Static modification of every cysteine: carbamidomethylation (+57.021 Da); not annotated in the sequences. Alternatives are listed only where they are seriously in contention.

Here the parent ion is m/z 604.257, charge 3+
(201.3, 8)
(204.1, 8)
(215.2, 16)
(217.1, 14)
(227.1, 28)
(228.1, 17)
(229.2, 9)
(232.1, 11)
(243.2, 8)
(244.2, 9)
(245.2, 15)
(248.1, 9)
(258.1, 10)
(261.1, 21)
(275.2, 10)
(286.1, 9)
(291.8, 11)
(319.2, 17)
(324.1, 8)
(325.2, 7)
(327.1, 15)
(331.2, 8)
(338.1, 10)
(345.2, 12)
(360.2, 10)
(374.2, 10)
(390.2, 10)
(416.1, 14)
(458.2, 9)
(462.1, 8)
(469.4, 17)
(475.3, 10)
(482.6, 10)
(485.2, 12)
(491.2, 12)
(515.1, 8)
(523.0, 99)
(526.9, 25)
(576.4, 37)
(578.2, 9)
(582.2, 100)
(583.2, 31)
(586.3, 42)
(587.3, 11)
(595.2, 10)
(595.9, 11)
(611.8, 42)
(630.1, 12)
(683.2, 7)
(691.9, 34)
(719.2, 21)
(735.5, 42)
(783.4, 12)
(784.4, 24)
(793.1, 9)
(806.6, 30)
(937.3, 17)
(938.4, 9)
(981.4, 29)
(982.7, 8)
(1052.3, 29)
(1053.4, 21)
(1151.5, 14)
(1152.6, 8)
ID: EDPSCAVDMSHPFYR
Match probability: 0.99
Mods: only the fixed ones | Matched intensity: 51% | Backbone bonds with an ion: 11 of 14 | Neutral mass: 1809.749 Da | Stretches of unproven order: E1-D2, M9-S10, Y14-R15
Interpreted peaks:
338.1,y2
485.2,y3
243.2,y3 2+
582.2,y4
719.2,y5
360.2,y5 2+
937.3,y7
469.4,y7 2+
1052.3,y8
526.9,y8 2+
1151.5,y9
576.4,y9 2+
611.8,y10 2+
691.9,y11 2+
735.5,y12 2+
523.0,y13 3+
324.1,b3-H2O
583.2,y4 isotope
938.4,y7 isotope
1053.4,y8 isotope
1152.6,y9 isotope

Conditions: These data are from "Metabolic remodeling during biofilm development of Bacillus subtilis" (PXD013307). Origin (species): Bacillus subtilis subsp. subtilis NCIB 3610 = ATCC 6051 = DSM 10. Recorded for this sample: strain: NCIB 3610; material: pellicle biofilm cells; time: 28 h. The enzyme used for digestion was trypsin. The spectra were recorded with HCD fragmentation. Fragment tolerance: 0.5 m/z.